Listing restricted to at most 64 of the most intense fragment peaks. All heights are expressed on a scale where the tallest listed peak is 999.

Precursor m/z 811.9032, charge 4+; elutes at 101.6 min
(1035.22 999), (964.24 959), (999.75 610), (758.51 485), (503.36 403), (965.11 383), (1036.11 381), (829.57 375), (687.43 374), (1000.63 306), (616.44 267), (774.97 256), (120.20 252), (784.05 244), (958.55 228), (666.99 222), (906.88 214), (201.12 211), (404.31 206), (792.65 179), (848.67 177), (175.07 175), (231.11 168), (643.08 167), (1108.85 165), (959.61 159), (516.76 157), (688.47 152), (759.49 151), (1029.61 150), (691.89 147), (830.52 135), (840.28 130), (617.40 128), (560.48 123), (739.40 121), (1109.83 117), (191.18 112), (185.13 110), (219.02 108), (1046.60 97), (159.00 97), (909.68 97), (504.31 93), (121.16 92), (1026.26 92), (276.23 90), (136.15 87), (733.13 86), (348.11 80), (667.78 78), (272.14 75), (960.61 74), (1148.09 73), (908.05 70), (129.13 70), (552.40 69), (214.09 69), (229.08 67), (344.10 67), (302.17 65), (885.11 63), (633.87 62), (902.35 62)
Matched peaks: 175.07 y1 +R, 276.23 y2 +T, 404.31 y3 +Q, 503.36 y4 +V, 616.44 y5 +L, 687.43 y6 +A, 758.51 y7 +A, 829.57 y8 +A, 958.55 y9 +E, 1029.61 y10 +A, 774.97 y15++, 909.68 b7, 1046.60 b8 +H, 552.40 b9++ +G, 633.87 b10++ +Y, 792.65 b13++ +DTT, 906.88 b15++ +LD, 964.24 b16++ +D, 643.08 b16+++, 999.75 b17++ +A, 666.99 b17+++, 1035.22 b18++ +A, 1108.85 b19++ +F, 1026.26 b18-H2O++, 120.20 Imm-F, 136.15 Imm-Y, 504.31 y4 13C, 617.40 y5 13C, 688.47 y6 13C, 759.49 y7 13C, 830.52 y8 13C, 959.61 y9 13C
Potential peptides:
1. LREYFVTHGYDTTLDDAAFAEAAALVQTR (secure)
PTMs: none
Elemental formula: C145H218N38O47
Theoretical neutral mass: 3243.5837 Da
Intensity explained: 66%
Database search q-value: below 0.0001
Source protein: Glutamate--tRNA ligase (gltX, A0QUY7)
Residues: 343-371
Species: Mycolicibacterium smegmatis
Neutral mass: 3243.584 Da

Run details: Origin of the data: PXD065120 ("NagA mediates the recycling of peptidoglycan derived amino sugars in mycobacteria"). Sampled organism(s): Mycolicibacterium smegmatis. Recorded for this sample: material: whole cells; medium: Middlebrook 7H9; time: mid-exponential phase (OD600 0.8); genotype: wild type. The protease used was trypsin. The data come from Orbitrap Fusion. Fragment tolerance: 0.5 m/z.